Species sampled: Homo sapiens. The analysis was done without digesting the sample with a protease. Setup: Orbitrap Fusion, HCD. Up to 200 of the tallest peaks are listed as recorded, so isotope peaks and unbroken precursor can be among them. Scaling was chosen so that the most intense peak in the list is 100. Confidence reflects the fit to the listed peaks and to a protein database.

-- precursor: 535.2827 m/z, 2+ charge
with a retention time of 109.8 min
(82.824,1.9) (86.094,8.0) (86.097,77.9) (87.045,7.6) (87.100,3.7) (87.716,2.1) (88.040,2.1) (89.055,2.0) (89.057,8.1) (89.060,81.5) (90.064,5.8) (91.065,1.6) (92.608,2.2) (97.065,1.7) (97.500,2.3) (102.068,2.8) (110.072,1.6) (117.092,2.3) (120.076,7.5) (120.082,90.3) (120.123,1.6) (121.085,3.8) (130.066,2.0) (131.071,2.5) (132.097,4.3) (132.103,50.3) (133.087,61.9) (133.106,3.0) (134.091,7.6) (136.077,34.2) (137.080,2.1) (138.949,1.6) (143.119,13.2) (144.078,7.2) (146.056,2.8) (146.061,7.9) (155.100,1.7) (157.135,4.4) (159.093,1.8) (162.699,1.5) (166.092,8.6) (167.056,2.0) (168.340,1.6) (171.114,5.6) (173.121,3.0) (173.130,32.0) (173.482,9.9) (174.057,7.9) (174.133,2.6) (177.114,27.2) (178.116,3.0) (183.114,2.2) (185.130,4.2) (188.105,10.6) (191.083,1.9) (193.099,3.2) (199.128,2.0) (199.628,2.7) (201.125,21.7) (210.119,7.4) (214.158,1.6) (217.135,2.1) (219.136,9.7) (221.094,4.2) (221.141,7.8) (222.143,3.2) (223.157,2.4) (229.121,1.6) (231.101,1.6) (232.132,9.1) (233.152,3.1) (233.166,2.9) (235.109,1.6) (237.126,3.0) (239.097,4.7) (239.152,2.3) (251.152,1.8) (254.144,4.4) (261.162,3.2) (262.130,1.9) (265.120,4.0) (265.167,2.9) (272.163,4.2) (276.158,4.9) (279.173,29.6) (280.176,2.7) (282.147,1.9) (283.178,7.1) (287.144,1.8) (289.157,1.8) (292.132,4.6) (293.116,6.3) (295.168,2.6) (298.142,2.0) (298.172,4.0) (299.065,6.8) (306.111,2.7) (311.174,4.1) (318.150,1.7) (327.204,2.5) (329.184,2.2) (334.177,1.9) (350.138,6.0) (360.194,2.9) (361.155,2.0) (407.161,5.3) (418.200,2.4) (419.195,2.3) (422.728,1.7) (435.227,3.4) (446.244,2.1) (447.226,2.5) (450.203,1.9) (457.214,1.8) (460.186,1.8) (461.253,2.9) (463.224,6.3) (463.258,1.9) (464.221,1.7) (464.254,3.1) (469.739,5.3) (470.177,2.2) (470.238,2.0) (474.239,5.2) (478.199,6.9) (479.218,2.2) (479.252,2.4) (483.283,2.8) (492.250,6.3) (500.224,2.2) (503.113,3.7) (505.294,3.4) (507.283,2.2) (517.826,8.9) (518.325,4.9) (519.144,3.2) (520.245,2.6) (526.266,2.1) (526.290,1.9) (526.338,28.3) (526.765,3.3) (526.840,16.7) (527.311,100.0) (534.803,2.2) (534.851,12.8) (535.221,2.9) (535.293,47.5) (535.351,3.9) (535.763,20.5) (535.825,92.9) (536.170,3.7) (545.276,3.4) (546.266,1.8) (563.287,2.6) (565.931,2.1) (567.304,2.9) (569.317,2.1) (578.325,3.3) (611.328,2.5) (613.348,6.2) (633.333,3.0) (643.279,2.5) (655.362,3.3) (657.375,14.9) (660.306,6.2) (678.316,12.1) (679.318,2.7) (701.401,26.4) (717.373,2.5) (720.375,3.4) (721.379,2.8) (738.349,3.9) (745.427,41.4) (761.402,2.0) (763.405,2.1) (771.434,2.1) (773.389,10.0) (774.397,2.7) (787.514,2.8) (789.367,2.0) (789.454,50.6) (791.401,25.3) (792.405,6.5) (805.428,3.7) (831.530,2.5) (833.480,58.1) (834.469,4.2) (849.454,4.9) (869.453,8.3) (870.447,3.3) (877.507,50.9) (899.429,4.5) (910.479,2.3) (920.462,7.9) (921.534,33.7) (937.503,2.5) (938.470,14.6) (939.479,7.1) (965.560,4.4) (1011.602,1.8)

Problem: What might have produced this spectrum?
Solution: {"SLAGYADIFL": 0.99}

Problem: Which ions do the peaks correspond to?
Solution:
mz,ion
86.097,imm. L/I
87.100,imm. L/I iso1
88.040,imm. D
120.082,imm. F
121.085,imm. F iso1
132.103,y(1)
133.106,y(1) iso1
136.077,imm. Y
137.080,imm. Y iso1
173.130,a(2)
174.133,a(2) iso1
183.114,b(2)-H2O
201.125,b(2)
261.162,y(2)-H2O
272.163,b(3)
279.173,y(2)
280.176,y(2) iso1
292.132,int. AGY
311.174,b(4)-H2O
329.184,b(4)
350.138,int. YAD
407.161,int. GYAD
447.226,int. ADIF
463.224,int. YADI
464.254,a(5)
474.239,b(5)-H2O
492.250,b(5)
507.283,y(4)
535.293,a(6)
545.276,b(6)-H2O
563.287,b(6)
578.325,y(5)
660.306,b(7)-H2O
678.316,b(7)
679.318,b(7) iso1
763.405,a(8)
773.389,b(8)-H2O
774.397,b(8)-H2O iso1
791.401,b(8)
792.405,b(8) iso1
869.453,y(8)
910.479,a(9)
920.462,b(9)-H2O
938.470,b(9)
939.479,b(9) iso1

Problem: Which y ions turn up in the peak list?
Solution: y1, y2, y4, y5 and y8.

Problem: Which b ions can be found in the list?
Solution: b2, b3, b4, b5, b6, b7, b8 and b9.

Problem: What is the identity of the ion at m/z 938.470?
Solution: For m/z 938.470, the assignment is b(9): the first 9 residues (SLAGYADIF), charge 1+.